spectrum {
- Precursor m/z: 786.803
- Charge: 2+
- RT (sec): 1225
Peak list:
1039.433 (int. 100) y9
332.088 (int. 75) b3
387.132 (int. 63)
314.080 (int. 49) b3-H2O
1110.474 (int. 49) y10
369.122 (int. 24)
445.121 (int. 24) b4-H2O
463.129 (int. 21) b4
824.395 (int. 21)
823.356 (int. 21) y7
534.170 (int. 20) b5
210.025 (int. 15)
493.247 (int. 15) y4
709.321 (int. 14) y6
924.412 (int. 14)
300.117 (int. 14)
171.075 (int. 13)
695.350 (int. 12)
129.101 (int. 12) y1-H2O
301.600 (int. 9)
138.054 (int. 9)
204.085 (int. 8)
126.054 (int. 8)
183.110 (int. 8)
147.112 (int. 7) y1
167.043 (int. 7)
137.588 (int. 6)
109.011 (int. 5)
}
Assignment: C[Pyro-carbamidomethyl]TSMASENSEC[Carbamidomethyl]SVK
Confidence in the match: 70%
Alternatives: another sequence or form [30%]
Measured neutral mass: 1571.591 Da

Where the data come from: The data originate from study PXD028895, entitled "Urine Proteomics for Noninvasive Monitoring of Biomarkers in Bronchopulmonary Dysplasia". Sample source (organism): Homo sapiens. Recorded for this sample: material: urine; time: within 72 hours of birth; extract: MStern Blotting tryptic digest. The protease here was trypsin. The fragmentation method was HCD, and the measurements were made on Q Exactive.